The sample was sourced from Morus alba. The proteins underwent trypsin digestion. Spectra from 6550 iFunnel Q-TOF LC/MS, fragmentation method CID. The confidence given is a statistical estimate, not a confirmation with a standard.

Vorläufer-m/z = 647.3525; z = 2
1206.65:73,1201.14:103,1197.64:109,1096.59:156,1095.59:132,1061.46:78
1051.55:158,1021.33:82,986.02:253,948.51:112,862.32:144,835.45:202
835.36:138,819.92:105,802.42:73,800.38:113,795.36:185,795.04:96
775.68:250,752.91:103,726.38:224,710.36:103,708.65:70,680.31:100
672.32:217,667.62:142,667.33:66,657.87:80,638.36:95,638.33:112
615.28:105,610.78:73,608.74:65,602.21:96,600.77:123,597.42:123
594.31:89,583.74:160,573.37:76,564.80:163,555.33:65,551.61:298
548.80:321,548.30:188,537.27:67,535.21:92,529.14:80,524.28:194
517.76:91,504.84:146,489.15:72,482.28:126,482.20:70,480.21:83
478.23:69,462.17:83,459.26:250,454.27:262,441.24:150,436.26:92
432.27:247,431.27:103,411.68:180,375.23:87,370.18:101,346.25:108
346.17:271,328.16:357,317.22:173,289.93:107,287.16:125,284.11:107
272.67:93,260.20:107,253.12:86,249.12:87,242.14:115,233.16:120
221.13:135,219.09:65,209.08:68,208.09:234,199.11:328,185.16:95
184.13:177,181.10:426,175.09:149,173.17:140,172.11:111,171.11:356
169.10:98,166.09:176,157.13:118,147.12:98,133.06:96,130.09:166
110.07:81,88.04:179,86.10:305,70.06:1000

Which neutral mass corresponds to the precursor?
Multiplying (m/z − 1.00728) by 2 gives a neutral mass of 1292.690 Da.

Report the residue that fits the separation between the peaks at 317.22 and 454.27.
A residue mass of 137.06, that of histidine (H), matches the observed gap of 137.05.

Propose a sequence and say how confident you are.
PTFIYFAHGLK
Estimated probability: 0.99

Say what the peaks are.
| m/z | ion |
|---|---|
| 260.20 | y2 |
| 317.22 | y3 |
| 454.27 | y4 |
| 835.45 | y7 |
| 948.51 | y8 |
| 1095.59 | y9 |
| 548.30 | y9++ |
| 199.11 | b2 |
| 346.17 | b3 |
| 459.26 | b4 |
| 517.76 | b9++ |
| 130.09 | y1-NH3 |
| 436.26 | y4-H2O |
| 181.10 | b2-H2O |
| 328.16 | b3-H2O |
| 441.24 | b4-H2O |
| 171.11 | a2 |
| 638.36 | precursor-H2O++ |
| 70.06 | immonium P |
| 86.10 | immonium L/I |
| 110.07 | immonium H |
| 1096.59 | y9 isotope |

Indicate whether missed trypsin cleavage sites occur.
Count: 0.

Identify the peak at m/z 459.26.
Peak m/z 459.26 -> b4: the first 4 residues (PTFI), charge 1+.